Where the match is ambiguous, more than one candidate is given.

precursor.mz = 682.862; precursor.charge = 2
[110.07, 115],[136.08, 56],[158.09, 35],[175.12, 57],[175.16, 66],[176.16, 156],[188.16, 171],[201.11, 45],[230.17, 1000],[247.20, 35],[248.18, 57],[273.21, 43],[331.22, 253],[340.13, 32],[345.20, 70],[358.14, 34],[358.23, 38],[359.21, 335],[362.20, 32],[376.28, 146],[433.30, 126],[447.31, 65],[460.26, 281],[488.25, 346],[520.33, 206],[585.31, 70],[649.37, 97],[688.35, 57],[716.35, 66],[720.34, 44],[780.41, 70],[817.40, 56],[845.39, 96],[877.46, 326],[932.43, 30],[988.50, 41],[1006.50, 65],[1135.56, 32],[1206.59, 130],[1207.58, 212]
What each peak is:
376.28 → y1 +K[+229.1629]
433.30 → y2 +G
520.33 → y3 +S
649.37 → y4 +E
780.41 → y5 +M
877.46 → y6 +P
1006.50 → y7 +E
359.21 → b1 +[+229.1629]-E
488.25 → b2 +E
585.31 → b3 +P
716.35 → b4 +M
845.39 → b5 +E
932.43 → b6 +S
988.50 → y7-18
331.22 → a1
460.26 → a2
688.35 → a4
817.40 → a5
340.13 → internal EPM-18
358.14 → internal EPM
230.17 → tag ion
Sequence: [+229.1629]-EEPMESGK[+229.1629] (99%)
Formula: C52[13C]8H99N11[15N]2O20S | Share of listed intensity explained: 72% | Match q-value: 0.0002 | From protein: Anoctamin-10 (ANO10, Q9NW15) | Position in protein: 649-656 | Organism: Homo sapiens | Measured neutral mass: 1363.709 Da | Order not fixed by the main ion series: none

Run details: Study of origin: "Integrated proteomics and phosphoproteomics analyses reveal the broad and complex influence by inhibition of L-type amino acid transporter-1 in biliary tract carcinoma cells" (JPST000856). The sample was sourced from Homo sapiens. Sample conditions: strain: KKU-100; material: biliary tract cancer cells; extract: whole proteome. The proteins had been digested by trypsin. Measurements were performed with Q Exactive as the instrument.